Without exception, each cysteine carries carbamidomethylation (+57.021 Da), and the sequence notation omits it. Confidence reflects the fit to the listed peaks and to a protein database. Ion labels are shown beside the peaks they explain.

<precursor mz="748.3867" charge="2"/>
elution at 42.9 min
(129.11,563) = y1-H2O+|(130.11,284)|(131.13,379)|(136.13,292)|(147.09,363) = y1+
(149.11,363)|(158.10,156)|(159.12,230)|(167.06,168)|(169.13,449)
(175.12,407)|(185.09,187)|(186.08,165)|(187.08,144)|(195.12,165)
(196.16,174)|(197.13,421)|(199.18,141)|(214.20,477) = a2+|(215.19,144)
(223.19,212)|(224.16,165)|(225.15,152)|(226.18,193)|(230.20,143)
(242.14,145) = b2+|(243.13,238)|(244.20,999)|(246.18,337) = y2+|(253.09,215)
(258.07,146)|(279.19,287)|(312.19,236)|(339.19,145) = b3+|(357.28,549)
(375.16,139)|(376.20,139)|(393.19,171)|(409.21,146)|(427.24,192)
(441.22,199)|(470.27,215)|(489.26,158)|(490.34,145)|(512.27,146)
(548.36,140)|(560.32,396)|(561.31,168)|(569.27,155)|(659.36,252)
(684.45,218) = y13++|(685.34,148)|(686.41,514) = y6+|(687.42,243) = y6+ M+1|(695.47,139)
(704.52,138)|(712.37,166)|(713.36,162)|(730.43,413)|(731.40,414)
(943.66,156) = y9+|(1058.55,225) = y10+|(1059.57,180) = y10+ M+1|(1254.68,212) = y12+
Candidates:
#1 QLPVDDAAPVEDVK 0.95
Modified residues: none; Molecular formula: C65H106N16O24; Mass error: +1.5 ppm; Intensity explained: 24%; Bonds covered: 8 of 13; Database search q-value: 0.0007; Source protein: Leucine-rich repeat protein (LRRP) (Tb11.01.8640, Q380Z8); Organism: Trypanosoma brucei; Order not fixed by the main ion series: D6-A8, P9-D12

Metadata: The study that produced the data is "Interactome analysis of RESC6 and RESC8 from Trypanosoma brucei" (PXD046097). Sample organism: Trypanosoma brucei. Sample details: strain: procyclic form 29-13; material: mitochondrial extract; extract: streptavidin pulldown of biotinylated proteins; genotype: parental (no TurboID). Peptides were produced with trypsin as the protease. The fragmentation method was HCD, and the measurements were made on Orbitrap Fusion Lumos. Fragment m/z values are accurate only to about 0.5.